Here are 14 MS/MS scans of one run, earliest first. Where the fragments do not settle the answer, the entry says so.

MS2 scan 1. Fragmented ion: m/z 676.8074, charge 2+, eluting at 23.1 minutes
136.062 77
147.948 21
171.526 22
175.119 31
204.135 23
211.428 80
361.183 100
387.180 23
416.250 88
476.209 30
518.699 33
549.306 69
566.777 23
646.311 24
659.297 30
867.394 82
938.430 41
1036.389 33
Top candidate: YGGHAMGNPELGK with a sodium ion in place of a proton (+21.982 Da) (unlocalised)
Certainty: 0.40
Measured neutral mass: 1351.600 Da
Annotation: 204.135 -> y2; 867.394 -> y8; 938.430 -> y9; 1036.389 -> b10; 518.699 -> b10++; 476.209 -> int NPE[Cation:Na]L

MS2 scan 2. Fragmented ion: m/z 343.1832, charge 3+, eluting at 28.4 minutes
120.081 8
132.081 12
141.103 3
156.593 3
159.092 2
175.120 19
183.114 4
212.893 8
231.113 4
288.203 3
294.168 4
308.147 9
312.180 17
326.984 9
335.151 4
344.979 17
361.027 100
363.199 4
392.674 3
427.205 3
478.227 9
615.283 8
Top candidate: ILWHDSTR
Certainty: 0.99
Mods: none; Chemical formula: C46H70N14O13; Explained intensity: 21%; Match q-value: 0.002; Protein match: Acetyl-coenzyme A carboxylase carboxyl transferase subunit alpha (accA, Q57AM5); Measured neutral mass: 1026.528 Da
Annotation: 175.120 -> y1; 363.199 -> y3; 478.227 -> y4; 615.283 -> y5; 308.147 -> y5++; 392.674 -> y6-NH3++; 159.092 -> imm W

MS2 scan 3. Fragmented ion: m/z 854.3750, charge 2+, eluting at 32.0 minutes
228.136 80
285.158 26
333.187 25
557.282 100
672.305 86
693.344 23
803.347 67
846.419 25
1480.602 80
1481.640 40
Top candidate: VQGYDDNLMN[Deamidated]SHGTR
Certainty: 0.90
Mods: deamidation on N10; Chemical formula: C69H106N22O27S; Explained intensity: 84%; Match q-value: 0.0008; Protein match: Oligopeptide ABC transporter, periplasmic oligopeptide-binding protein (BruAb2_0685, Q577U2); Measured neutral mass: 1706.735 Da
Annotation: 333.187 -> y3; 557.282 -> y5; 672.305 -> y6; 803.347 -> y7; 1480.602 -> y13; 228.136 -> b2; 285.158 -> b3

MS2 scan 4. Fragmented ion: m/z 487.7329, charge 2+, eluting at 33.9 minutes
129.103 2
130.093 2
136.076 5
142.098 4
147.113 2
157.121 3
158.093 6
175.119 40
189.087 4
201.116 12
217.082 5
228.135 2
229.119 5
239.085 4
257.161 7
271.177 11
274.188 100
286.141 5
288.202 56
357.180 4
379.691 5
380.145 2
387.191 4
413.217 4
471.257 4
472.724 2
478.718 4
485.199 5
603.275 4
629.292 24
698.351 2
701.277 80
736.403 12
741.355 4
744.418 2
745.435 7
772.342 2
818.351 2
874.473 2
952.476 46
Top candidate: SEYLADVR plus a sodium ion in place of a proton (+21.982 Da), site not determined
Certainty: 0.90
Protein match: DUF2853 domain-containing protein (BruAb1_1395, Q57CA8); Measured neutral mass: 973.451 Da
Annotation: 175.119 -> y1; 274.188 -> y2; 379.691 -> y6++; 217.082 -> b2; 380.145 -> b3; 701.277 -> b6; 158.093 -> y1-NH3; 257.161 -> y2-NH3; 741.355 -> y6-NH3; 189.087 -> a2; 485.199 -> int YLAD[Cation:Na]; 136.076 -> imm Y

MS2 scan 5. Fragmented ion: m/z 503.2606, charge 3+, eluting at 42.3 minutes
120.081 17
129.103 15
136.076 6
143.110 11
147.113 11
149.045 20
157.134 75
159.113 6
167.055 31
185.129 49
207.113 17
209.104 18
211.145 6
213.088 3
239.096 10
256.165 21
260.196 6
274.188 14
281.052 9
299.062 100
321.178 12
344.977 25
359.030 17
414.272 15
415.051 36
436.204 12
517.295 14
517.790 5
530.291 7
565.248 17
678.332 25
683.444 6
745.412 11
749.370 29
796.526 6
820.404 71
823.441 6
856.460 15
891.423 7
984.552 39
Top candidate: VSFDN[Deamidated]AKLEENIK
Certainty: 0.65
Measured neutral mass: 1506.760 Da
Annotation: 147.113 -> y1; 260.196 -> y2; 745.412 -> y6; 530.291 -> y9++; 129.103 -> y1-H2O; 159.113 -> a2; 120.081 -> imm F

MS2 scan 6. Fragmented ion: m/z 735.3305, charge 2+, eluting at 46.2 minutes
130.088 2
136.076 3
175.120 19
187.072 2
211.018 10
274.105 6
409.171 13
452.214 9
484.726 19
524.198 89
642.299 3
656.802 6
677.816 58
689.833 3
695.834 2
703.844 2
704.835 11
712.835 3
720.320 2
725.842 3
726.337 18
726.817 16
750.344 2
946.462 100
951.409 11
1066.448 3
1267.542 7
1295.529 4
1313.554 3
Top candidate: DASIDPVGAC[Carbamidomethyl]VGMR with a sodium ion in place of a proton (+21.982 Da); the site is not settled
Certainty: 0.40
Measured neutral mass: 1468.646 Da
Annotation: 175.120 -> y1; 750.344 -> y7; 946.462 -> y9; 642.299 -> y12++; 677.816 -> y13++; 187.072 -> b2; 274.105 -> b3; 524.198 -> b5; 720.320 -> b7; 1066.448 -> y10-NH3; 726.817 -> p-NH3++; 409.171 -> int ASID[Cation:Na]

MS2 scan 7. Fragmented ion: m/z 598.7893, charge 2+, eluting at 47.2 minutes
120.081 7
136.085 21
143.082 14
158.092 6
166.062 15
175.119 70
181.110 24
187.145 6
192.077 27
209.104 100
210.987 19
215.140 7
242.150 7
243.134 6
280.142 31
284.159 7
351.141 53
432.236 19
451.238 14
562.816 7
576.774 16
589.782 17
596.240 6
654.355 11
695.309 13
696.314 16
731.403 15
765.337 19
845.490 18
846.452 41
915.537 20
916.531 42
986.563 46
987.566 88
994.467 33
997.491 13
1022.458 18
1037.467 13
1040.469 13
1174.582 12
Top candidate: AAADLATEWAR, carrying a sodium ion in place of a proton (+21.982 Da) at an undetermined site
Certainty: 0.30
Measured neutral mass: 1195.564 Da
Annotation: 175.119 -> y1; 432.236 -> y3; 846.452 -> y7; 143.082 -> b2; 765.337 -> b8; 1022.458 -> b10; 158.092 -> y1-NH3; 1037.467 -> y9-NH3; 994.467 -> a10; 589.782 -> p-H2O++

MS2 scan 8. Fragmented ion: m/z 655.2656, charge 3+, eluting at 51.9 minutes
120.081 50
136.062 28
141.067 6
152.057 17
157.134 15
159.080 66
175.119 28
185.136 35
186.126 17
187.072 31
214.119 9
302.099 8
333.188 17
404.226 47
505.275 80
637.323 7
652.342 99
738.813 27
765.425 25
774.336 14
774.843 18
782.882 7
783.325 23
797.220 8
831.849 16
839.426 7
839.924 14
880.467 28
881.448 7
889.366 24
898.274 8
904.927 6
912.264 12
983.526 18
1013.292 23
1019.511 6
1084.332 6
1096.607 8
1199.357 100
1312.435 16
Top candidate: DADDAGDDDTADIFTAASR with a sodium ion in place of a proton (+21.982 Da) (unlocalised)
Certainty: 0.90
Protein match: Dps family protein (BruAb1_2123, Q57AB5); Measured neutral mass: 1962.775 Da
Annotation: 175.119 -> y1; 333.188 -> y3; 404.226 -> y4; 505.275 -> y5; 652.342 -> y6; 765.425 -> y7; 880.467 -> y8; 738.813 -> y14++; 774.336 -> y15++; 831.849 -> y16++; 889.366 -> y17++; 187.072 -> b2; 302.099 -> b3; 797.220 -> b8; 1013.292 -> b10; 1084.332 -> b11; 1199.357 -> b12; 1312.435 -> b13; 120.081 -> imm F; 774.843 -> y15++ 13C

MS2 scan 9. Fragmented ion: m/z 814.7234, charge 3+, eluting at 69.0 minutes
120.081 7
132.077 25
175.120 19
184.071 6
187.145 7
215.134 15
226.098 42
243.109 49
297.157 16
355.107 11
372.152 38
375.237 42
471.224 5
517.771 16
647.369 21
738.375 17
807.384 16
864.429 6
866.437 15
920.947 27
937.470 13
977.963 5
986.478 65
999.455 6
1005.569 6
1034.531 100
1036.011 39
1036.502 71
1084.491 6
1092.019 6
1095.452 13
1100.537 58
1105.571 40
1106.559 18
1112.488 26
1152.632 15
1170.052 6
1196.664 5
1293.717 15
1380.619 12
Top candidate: unknown
Measured neutral mass: 2441.148 Da

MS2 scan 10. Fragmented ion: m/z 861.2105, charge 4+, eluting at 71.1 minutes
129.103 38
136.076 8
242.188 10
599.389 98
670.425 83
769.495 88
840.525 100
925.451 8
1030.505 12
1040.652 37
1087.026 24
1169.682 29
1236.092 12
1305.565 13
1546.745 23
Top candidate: LKPPFPANMGLYGC[Carbamidomethyl]PTTVNNVESIAVAPTILR isolated at M+1
Certainty: 0.90
Mods: carbamidomethylation on C14; Chemical formula: C155H250N40O44S2; Explained intensity: 88%; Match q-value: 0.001; Protein match: NADH-quinone oxidoreductase subunit F (nuoF, Q57DU6); Measured neutral mass: 3440.813 Da (M+1 peak)
Annotation: 599.389 -> y5; 670.425 -> y6; 769.495 -> y7; 840.525 -> y8; 1040.652 -> y10; 1169.682 -> y11; 242.188 -> b2; 1546.745 -> b14; 1087.026 -> b20++; 1236.092 -> b23-NH3++; 136.076 -> imm Y

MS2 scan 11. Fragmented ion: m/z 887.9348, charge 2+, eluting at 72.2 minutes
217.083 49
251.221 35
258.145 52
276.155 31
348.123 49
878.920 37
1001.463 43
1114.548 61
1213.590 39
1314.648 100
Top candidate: SEMLTVLSEMGVTVEK, carrying a sodium ion in place of a proton (+21.982 Da) at an undetermined site
Certainty: 0.40
Measured neutral mass: 1773.855 Da
Annotation: 276.155 -> y2; 1001.463 -> y9; 1114.548 -> y10; 1213.590 -> y11; 1314.648 -> y12; 217.083 -> b2; 348.123 -> b3; 258.145 -> y2-H2O; 878.920 -> p-H2O++

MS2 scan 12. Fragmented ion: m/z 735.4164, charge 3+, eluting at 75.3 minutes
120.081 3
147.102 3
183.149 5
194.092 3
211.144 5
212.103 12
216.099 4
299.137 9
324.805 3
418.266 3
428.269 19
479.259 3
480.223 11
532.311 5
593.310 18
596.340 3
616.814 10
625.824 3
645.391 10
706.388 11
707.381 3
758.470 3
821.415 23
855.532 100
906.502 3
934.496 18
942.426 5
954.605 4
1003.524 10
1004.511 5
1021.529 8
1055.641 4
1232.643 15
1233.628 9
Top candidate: N[Deamidated]NIHILDLSQTVPLLNSALK
Certainty: 0.60
Not ruled out: NN[Deamidated]IHILDLSQTVPLLNSALK (0.35)
Protein match: Small ribosomal subunit protein uS2 (rpsB, Q57CX7); Measured neutral mass: 2203.227 Da
Annotation (top candidate): 418.266 -> y4; 532.311 -> y5; 645.391 -> y6; 758.470 -> y7; 855.532 -> y8; 428.269 -> y8++; 954.605 -> y9; 1055.641 -> y10; 480.223 -> b4; 593.310 -> b5; 706.388 -> b6; 821.415 -> b7; 934.496 -> b8; 1021.529 -> b9; 625.824 -> b11++; 1003.524 -> b9-H2O; 1004.511 -> b9-NH3; 1232.643 -> b11-H2O; 1233.628 -> b11-NH3; 616.814 -> b11-H2O++; 906.502 -> a8; 183.149 -> int PL-CO; 211.144 -> int PL; 216.099 -> int SQ; 479.259 -> int HILD; 596.340 -> int PLLNSA

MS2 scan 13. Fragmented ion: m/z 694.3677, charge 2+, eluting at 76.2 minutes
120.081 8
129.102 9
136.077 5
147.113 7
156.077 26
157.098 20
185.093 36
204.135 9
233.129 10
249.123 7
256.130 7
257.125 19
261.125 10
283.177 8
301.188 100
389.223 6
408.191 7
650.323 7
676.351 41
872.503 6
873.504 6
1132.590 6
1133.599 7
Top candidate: SPAPYFLELLTH
Certainty: 0.90
Mods: none; Chemical formula: C67H98N14O18; Explained intensity: 37%; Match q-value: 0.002; Measured neutral mass: 1386.721 Da
Annotation: 156.077 -> y1; 257.125 -> y2; 185.093 -> b2; 256.130 -> b3; 157.098 -> a2; 408.191 -> int PYF; 650.323 -> int PYFLE; 120.081 -> imm F; 136.077 -> imm Y

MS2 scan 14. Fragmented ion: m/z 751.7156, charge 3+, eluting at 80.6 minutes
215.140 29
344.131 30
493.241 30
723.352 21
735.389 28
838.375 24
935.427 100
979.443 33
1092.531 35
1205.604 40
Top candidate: ELVGNEPFALLLPDMVMQSK, carrying a sodium ion in place of a proton (+21.982 Da) at an undetermined site
Certainty: 0.40
Measured neutral mass: 2252.125 Da
Annotation: 493.241 -> y4; 723.352 -> y6; 838.375 -> y7; 935.427 -> y8; 979.443 -> b9; 1092.531 -> b10; 1205.604 -> b11

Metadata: Sample from Brucella abortus. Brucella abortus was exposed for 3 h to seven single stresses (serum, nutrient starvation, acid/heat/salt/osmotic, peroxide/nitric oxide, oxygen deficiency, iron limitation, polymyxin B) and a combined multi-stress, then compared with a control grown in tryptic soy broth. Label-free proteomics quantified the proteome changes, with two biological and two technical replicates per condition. Sample conditions: strain: 104-M; material: cells. The digest was prepared with trypsin. Analysis was carried out on Q Exactive.